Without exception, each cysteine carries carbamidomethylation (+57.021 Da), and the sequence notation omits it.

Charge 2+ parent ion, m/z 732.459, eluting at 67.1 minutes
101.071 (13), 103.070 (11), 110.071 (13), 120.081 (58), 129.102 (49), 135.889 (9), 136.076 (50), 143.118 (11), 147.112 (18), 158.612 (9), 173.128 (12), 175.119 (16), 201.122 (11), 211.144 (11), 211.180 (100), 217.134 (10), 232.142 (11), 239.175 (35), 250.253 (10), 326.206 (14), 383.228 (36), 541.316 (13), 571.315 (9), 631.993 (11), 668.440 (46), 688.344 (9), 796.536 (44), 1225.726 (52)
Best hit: [Delta:H(2)C(2)]-LVSGWVKPIIIGR
Match confidence: strong
Alternatives: none in contention
Calculated monoisotopic mass: 1462.9024 Da
Cleavages seen: 7 of 12
Protein match: Isocitrate dehydrogenase [NADP] cytoplasmic (IDH1, O75874)
Measured neutral mass: 1462.903 Da
Order taken from the database: L1-V2, W5-V6, P8-I11
Fragment matches:
  211.180 a2
  1225.726 y11
  668.440 y6
  796.536 y7
  383.228 b4
  239.175 b2
  175.119 y1
  326.206 b3
  211.144 int PI
  232.142 y2

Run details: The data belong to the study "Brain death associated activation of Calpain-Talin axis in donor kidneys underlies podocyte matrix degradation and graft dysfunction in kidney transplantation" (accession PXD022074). Sampled organism(s): Homo sapiens. Conditions of this sample: run type: fraction series; material: kidney cortex biopsy, pooled; fraction: gel slice 14. The protease here was trypsin. Which instrument? Q Exactive HF.